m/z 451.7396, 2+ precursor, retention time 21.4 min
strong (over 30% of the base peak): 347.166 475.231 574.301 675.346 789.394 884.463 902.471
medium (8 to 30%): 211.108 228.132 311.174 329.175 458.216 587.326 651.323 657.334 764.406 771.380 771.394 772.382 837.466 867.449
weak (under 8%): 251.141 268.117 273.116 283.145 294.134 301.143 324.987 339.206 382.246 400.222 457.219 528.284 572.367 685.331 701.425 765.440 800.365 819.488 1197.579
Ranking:
1. LNTVQGDR (99%)
Mods: none
Monoisotopic mass: 901.4617 Da
Mass error: +3.2 ppm
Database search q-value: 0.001
Measured neutral mass: 901.465 Da
Order taken from the database: G6-R8
Ion assignments: [(211.108, "b2-17"), (228.132, "b2"), (273.116, "y2-17"), (311.174, "b3-18"), (329.175, "y6-18^2+"), (347.166, "y3"), (457.219, "y4-18"), (475.231, "y4"), (574.301, "y5"), (657.334, "y6-18"), (675.346, "y6"), (771.380, "y7-18"), (789.394, "y7"), (902.471, "precursor")]

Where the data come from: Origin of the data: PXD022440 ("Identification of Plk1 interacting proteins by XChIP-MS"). Biological source: Xenopus laevis. Enzyme used for proteolysis: trypsin. Instrument: TripleTOF 4600.